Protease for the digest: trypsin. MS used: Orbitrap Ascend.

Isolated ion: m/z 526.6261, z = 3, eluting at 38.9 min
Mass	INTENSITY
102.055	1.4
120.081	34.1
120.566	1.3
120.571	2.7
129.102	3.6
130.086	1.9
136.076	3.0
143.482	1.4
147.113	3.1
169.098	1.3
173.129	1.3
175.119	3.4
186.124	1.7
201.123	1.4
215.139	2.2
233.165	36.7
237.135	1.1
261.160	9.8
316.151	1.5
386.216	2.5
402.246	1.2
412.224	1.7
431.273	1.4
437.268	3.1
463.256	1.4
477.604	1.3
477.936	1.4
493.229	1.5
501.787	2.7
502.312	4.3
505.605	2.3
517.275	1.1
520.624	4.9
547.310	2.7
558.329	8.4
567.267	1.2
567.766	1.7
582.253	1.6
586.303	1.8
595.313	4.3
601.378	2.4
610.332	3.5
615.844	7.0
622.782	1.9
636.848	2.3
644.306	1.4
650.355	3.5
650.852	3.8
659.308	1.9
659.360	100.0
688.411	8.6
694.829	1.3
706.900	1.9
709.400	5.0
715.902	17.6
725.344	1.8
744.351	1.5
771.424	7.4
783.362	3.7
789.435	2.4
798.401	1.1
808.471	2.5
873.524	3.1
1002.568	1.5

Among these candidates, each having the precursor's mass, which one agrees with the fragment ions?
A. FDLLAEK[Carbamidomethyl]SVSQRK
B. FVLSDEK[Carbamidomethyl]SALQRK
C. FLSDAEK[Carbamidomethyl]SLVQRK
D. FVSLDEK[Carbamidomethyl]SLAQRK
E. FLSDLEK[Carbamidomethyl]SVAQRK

E, i.e. FLSDLEK[Carbamidomethyl]SVAQRK. Matched b and y ions per candidate: 3 for A, 3 for B, 7 for C, 4 for D and 14 for E.

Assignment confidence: 90%
Fragment ions: 102.055 -> imm. E; 120.081 -> imm. F; 129.102 -> y1-H2O; 130.086 -> y1-NH3; 147.113 -> y1; 173.129 -> internal LS-CO; 201.123 -> internal LS; 233.165 -> a2; 261.160 -> b2; 316.151 -> internal LSD; 431.273 -> y3; 437.268 -> y7(2+); 477.604 -> y12(3+); 477.936 -> y12(3+) 13C; 501.787 -> y8(2+); 502.312 -> y4; 520.624 -> p-H2O(3+); 558.329 -> y9(2+); 601.378 -> y5; 615.844 -> y10(2+); 650.355 -> y11-H2O(2+); 650.852 -> y11-NH3(2+); 659.360 -> y11(2+); 688.411 -> y6; 706.900 -> y12-H2O(2+); 715.902 -> y12(2+); 789.435 -> p(2+); 873.524 -> y7; 1002.568 -> y8